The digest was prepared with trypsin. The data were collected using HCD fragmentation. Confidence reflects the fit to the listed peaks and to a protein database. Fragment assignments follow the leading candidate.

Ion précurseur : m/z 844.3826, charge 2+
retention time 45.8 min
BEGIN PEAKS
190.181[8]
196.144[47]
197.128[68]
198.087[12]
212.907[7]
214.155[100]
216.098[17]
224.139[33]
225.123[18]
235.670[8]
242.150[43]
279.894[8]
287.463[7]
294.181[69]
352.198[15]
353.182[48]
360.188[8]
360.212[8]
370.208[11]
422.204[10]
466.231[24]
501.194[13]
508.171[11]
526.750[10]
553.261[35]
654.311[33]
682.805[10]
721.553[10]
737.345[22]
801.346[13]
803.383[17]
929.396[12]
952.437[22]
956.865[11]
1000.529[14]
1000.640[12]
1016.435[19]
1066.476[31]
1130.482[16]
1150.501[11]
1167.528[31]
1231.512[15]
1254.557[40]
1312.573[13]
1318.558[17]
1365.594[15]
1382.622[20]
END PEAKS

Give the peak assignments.
294.181 = y2 +FK, 466.231 = y4 +GD, 553.261 = y5 +S, 654.311 = y6 +T, 801.346 = y7 +M(ox), 929.396 = y8 +Q, 1016.435 = y9 +S, 1130.482 = y10 +N, 1318.558 = y12 +ST, 242.150 = b2 +QI, 370.208 = b3 +Q, 737.345 = y7-CH4SO, 952.437 = y9-CH4SO, 1066.476 = y10-CH4SO, 1167.528 = y11-CH4SO, 1254.557 = y12-CH4SO, 1382.622 = y13-CH4SO, 224.139 = b2-H2O, 225.123 = b2-NH3, 352.198 = b3-H2O, 353.182 = b3-NH3, 214.155 = a2, 198.087 = int(QS-H2O), 216.098 = int(QS)

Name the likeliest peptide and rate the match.
QIQSTNSQM(ox)TSGDFK
Confidence: firm

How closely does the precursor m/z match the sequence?
The m/z should be 844.3832 in theory, so the error is -0.8 ppm.

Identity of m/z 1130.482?
Identity of m/z 1130.482: y10 - the last 10 residues (NSQMTSGDFK), charge 1+.

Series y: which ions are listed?
y2, y4, y5, y6, y7, y8, y9, y10 and y12.

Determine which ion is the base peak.
At m/z 214.155: a2, corresponding to the first 2 residues (QI), charge 1+, minus CO.